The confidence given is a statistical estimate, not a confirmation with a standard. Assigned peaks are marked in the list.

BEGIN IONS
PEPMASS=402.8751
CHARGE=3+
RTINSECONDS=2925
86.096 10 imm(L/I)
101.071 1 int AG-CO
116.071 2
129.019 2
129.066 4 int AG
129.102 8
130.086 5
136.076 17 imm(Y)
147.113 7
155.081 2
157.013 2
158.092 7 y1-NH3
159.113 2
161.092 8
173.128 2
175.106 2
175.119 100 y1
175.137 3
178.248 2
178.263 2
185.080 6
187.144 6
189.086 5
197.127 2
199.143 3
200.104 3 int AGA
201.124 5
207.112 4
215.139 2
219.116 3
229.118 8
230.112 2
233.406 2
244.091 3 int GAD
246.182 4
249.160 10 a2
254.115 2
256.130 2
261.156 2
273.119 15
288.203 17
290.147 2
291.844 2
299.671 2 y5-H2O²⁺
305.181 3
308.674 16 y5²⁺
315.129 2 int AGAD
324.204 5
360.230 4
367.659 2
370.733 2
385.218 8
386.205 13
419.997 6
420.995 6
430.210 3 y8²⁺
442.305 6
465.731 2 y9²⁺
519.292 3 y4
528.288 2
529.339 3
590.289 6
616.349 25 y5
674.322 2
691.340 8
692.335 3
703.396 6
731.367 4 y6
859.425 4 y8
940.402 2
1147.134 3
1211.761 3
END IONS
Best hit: LYAGADPDTKR
Est. probability: 99%
PTMs: none
Formula: C52H83N15O18
Calculated mass: 1205.6041 Da
Precursor error: -0.5 ppm
Residues the ladder does not order: L1-Y2, G4-A5, D8-K10

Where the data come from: Sample conditions: organism: Saccharomyces cerevisiae. Digestion was done with trypsin. Fragmentation mode: HCD.